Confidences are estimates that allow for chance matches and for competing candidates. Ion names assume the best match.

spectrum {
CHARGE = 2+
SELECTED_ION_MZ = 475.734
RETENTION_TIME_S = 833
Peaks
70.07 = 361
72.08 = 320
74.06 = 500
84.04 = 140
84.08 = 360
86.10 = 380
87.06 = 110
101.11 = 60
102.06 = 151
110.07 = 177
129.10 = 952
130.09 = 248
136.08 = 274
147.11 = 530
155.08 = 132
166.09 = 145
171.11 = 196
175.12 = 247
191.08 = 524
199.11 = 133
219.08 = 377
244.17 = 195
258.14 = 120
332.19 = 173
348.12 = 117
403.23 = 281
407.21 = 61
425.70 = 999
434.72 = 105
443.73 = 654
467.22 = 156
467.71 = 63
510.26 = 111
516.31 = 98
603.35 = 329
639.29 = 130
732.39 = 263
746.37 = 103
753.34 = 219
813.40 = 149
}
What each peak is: 147.11 (y1), 332.19 (y3), 403.23 (y4), 516.31 (y5), 603.35 (y6), 732.39 (y7), 219.08 (b2), 348.12 (b3), 129.10 (y1-H2O), 130.09 (y1-NH3), 258.14 (y2-NH3), 155.08 (b2-CH4SO), 191.08 (a2), 443.73 (p-CH4SO 2+), 467.22 (p-NH3 2+), 84.04 (imm E-H2O), 84.08 (imm K-NH3), 86.10 (imm L/I), 101.11 (imm K), 102.06 (imm E)
Call: M(ox)AESIAGQK
Probability: 99%
Close rivals: none
Monoisotopic mass: 949.4539 Da
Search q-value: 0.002
Neutral mass: 949.453 Da
Order taken from the database: M1-A2, G7-Q8

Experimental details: Digestion protease: trypsin.